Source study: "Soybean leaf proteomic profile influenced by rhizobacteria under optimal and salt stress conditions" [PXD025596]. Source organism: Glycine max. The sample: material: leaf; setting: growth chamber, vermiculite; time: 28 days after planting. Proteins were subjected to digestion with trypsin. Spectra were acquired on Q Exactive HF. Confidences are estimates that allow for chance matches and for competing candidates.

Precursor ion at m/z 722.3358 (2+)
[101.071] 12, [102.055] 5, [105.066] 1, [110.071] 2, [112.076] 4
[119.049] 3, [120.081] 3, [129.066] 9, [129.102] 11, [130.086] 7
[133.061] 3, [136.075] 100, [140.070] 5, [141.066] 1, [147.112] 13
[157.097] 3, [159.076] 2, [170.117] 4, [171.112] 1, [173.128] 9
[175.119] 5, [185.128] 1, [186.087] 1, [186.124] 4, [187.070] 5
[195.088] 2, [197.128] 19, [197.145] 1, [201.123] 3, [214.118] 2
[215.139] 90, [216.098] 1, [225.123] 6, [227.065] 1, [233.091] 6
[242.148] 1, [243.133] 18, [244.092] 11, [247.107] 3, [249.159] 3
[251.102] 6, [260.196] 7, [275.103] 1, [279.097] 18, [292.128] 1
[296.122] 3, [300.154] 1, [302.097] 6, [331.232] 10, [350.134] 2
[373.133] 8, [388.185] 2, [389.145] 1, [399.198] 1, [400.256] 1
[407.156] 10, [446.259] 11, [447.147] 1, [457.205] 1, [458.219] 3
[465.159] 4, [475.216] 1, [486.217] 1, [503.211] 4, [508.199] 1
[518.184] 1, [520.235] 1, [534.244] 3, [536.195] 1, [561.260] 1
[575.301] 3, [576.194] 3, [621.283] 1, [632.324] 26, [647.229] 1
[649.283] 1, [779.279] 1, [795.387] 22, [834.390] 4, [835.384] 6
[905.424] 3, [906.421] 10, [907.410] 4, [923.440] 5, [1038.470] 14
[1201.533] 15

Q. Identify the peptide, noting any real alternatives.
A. EIYDQYGEDALK
P(correct): 0.98

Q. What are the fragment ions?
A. immonium Q 101.07 | a1 102.06 | y1-H2O 129.10 | y1-NH3 130.09 | immonium Y 136.08 | y1 147.11 | int(GE-CO) 159.08 | int(AL) 185.13 | int(GE) 187.07 | a2 215.14 | int(DQ-CO) 216.10 | b2-H2O 225.12 | b2 243.13 | int(DQ) 244.09 | int(YD-CO) 251.10 | y2 260.20 | int(YD) 279.10 | int(QY) 292.13 | int(DAL) 300.15 | int(GED) 302.10 | y3 331.23 | int(YGE) 350.13 | int(GEDA) 373.13 | b3-H2O 388.19 | int(YDQ) 407.16 | y4 446.26 | int(YGED) 465.16 | b4-H2O 503.21 | int(IYDQ) 520.24 | y5 575.30 | a5 621.28 | y6 632.32 | b5 649.28 | y7 795.39 | y8-H2O 905.42 | y8-NH3 906.42 | y8 923.44 | y9 1038.47 | y10 1201.53

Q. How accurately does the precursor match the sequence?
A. Theoretical m/z = 722.3355, thus error = +0.4 ppm.

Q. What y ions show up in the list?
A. y1, y2, y3, y4, y5, y6, y7, y8, y9 and y10.

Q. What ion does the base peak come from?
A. m/z 136.075: immonium Y, the immonium ion of tyrosine.

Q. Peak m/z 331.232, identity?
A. The identity of the m/z 331.232 peak is y3: the last 3 residues (ALK), charge 1+.